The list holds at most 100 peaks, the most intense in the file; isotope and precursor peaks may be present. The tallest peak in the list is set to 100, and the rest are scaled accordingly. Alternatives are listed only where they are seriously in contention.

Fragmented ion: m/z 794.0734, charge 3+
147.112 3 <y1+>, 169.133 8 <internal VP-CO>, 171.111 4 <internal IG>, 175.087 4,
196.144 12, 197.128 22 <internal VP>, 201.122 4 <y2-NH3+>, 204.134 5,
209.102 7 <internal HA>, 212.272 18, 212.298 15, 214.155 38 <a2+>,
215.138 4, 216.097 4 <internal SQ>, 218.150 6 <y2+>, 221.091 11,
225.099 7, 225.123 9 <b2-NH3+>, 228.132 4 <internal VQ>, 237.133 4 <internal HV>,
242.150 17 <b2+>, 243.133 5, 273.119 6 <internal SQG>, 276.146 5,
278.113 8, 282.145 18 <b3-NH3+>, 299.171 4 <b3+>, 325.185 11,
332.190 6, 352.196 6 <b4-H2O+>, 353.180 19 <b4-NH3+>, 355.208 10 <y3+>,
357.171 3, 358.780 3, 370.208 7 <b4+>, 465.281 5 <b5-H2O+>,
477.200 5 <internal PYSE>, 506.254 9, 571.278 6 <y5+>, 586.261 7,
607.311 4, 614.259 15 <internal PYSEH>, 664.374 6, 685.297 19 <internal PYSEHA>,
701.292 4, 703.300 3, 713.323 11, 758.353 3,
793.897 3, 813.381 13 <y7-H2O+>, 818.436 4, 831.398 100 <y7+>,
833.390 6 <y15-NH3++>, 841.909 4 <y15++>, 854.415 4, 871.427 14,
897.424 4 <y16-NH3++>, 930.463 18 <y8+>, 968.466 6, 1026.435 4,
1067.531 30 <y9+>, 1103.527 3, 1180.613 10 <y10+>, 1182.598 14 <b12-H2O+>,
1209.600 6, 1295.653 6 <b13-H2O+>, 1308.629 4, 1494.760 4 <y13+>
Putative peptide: QIGAISQGMSVQLHVPYSEHAK, 99%
Modified residues: none
Elemental formula: C104H166N30O32S
Theoretical neutral mass: 2379.2005 Da
Mass error: -0.9 ppm
From protein: Nuclear receptor corepressor 2 (NCOR2, Q9Y618)
Position in protein: 1121-1142
Observed mass: 2379.198 Da
Stretches of unproven order: Q1-I2, I5-Q7, G8-M9, S10-Q12, P16-Y17, S18-E19

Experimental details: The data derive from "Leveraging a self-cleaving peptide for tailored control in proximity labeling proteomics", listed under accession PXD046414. The sample under study is from Homo sapiens. The sample: material: cells; extract: streptavidin pull-down of biotinylated proteins. Protease: trypsin. Tandem mass spectra were obtained on Q Exactive HF. Note that fragments of known charge are reported as if singly charged.